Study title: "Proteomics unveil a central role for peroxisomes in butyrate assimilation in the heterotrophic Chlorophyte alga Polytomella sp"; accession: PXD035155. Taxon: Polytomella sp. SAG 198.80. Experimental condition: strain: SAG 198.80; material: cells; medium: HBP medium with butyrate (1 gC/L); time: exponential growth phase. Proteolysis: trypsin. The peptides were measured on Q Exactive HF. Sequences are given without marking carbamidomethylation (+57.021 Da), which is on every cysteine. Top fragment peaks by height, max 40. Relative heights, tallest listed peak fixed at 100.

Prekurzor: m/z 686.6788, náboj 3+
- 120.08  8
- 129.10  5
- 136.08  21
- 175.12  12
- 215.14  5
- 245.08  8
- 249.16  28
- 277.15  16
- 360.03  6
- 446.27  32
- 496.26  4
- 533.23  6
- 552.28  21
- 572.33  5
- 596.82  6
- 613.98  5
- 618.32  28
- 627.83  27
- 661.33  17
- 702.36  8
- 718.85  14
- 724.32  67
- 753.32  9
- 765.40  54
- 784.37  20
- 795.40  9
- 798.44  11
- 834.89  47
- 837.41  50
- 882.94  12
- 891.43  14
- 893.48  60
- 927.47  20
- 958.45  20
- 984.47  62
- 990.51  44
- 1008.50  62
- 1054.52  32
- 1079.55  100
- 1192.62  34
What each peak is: 175.12 y1; 446.27 y4; 618.32 y6; 765.40 y7; 893.48 y8; 1008.50 y9; 1079.55 y10; 1192.62 y11; 596.82 y11^2; 661.33 y12^2; 718.85 y13^2; 784.37 y14^2; 834.89 y15^2; 891.43 y16^2; 277.15 b2; 990.51 y9-H2O; 882.94 y16-NH3^2; 249.16 a2; 215.14 int. LT; 245.08 int. DE; 120.08 F immonium; 136.08 Y immonium
First choice: LYLTMDELADKFGN[Deamidated]GTLR
Assignment confidence: 95%
Modified residues: deamidation on N14 | Molecular formula: C91H144N22O30S | Theoretical neutral mass: 2057.0139 Da | Precursor mass error: +0.3 ppm | Share of listed intensity explained: 64% | Cleavages seen: 13 of 17 | Protein match: assimilatory sulfite reductase (ferredoxin) (PPAR00522_LOCUS3157, A0A7S0UMK6) | Position in protein: 128-145 | Observed mass: 2057.015 Da | Residues the ladder does not order: L1-Y2, G13-N14, G15-L17